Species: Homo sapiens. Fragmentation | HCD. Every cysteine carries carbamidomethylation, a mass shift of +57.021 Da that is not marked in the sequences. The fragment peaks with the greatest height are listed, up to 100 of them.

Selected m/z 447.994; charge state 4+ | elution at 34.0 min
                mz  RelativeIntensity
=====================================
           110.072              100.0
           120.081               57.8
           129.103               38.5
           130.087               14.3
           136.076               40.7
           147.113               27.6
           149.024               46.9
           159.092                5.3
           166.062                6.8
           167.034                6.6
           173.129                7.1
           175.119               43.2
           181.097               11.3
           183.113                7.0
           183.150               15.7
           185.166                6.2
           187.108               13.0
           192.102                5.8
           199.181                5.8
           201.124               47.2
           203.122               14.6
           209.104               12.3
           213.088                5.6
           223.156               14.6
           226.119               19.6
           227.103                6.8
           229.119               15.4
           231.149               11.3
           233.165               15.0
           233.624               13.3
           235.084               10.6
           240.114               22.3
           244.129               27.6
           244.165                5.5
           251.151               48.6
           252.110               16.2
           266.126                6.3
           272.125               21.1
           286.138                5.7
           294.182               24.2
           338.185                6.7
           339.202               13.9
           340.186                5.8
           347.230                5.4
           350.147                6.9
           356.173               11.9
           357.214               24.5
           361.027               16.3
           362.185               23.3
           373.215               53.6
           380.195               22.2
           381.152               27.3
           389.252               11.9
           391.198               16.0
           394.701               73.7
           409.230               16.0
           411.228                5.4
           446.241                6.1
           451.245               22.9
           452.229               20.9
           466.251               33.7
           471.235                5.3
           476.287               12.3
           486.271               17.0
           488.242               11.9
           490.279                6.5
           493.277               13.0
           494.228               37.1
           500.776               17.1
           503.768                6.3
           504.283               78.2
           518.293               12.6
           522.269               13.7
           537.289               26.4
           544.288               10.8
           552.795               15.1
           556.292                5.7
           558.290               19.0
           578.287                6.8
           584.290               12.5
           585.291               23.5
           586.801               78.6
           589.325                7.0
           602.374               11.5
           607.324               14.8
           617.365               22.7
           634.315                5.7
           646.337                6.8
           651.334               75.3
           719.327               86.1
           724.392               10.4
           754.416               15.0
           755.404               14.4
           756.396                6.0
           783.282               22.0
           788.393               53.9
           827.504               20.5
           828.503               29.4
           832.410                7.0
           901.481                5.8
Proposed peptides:
1. KDLFIGDVIHNAGPHR (confidence 0.99)
Modified residues: none
Elemental formula: C80H125N25O22
Matched intensity: 49%
Protein: N-acetyllactosaminide beta-1,3-N-acetylglucosaminyltransferase 2 (B3GNT2, Q9NY97)
Organism: Homo sapiens
Neutral mass: 1787.947 Da
Fragment assignments:
110.072,Imm-H
120.081,Imm-F
175.119,y1
201.124,int(DL-CO)
223.156,int(IH-CO)
226.119,b2-H2O
227.103,b2-NH3
229.119,int(DL)
244.129,b2
251.151,int(IH)
252.110,int(HN)
272.125,int(GDV)
286.138,int(IGD)
339.202,b3-H2O
340.186,b3-NH3
357.214,b3
394.701,y7²⁺
409.230,y3
451.245,y8²⁺
466.251,y4
476.287,a4
486.271,b4-H2O
500.776,y9²⁺
504.283,b4
537.289,y5
558.290,y10²⁺
578.287,y11-NH3²⁺
586.801,y11²⁺
617.365,b5
651.334,y6
788.393,y7
901.481,y8